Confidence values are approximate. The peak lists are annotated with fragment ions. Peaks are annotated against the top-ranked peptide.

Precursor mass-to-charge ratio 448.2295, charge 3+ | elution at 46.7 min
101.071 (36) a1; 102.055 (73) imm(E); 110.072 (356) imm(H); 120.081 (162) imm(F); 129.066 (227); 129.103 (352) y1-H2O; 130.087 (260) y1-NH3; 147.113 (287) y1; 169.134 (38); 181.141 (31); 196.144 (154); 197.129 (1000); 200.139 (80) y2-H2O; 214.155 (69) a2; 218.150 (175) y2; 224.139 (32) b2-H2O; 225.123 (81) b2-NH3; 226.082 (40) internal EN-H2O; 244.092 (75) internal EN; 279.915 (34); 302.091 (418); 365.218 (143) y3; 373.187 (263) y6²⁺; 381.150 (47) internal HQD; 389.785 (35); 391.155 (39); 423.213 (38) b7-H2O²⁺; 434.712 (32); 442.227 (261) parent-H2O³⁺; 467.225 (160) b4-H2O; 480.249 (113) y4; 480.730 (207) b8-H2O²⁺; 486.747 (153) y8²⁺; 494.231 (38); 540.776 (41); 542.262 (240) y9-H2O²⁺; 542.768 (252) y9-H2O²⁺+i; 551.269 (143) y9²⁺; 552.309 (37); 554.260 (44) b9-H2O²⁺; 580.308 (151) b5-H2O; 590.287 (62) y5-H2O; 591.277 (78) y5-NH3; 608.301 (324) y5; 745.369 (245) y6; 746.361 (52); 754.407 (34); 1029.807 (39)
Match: QIENLHQDFAK, 0.99
Modified residues: none | Theoretical neutral mass: 1341.6677 Da | Precursor mass error: -0.8 ppm | Share of listed intensity explained: 69% | Backbone bonds with an ion: 8 of 10 | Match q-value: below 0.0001 | Protein: Phosphate-specific transport system accessory protein PhoU (BSQ49_08555, A0A3Q8CMB7) | Residues: 8-18 | Neutral mass: 1341.667 Da | Residues whose order the peaks leave open: Q1-I2, N4-L5

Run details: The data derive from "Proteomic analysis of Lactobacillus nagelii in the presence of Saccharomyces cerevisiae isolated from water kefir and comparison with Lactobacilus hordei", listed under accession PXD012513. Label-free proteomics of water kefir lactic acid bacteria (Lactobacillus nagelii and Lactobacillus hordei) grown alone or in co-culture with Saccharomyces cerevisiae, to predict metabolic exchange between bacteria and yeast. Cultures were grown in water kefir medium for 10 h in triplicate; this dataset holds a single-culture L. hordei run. The sample: organism: Liquorilactobacillus hordei; strain: TMW 1.1822; material: whole culture cells; treatment: none (single culture); time: 10 hour; medium: water kefir medium. The peptides come from proteins digested with trypsin. Acquisition: HCD on Q Exactive HF.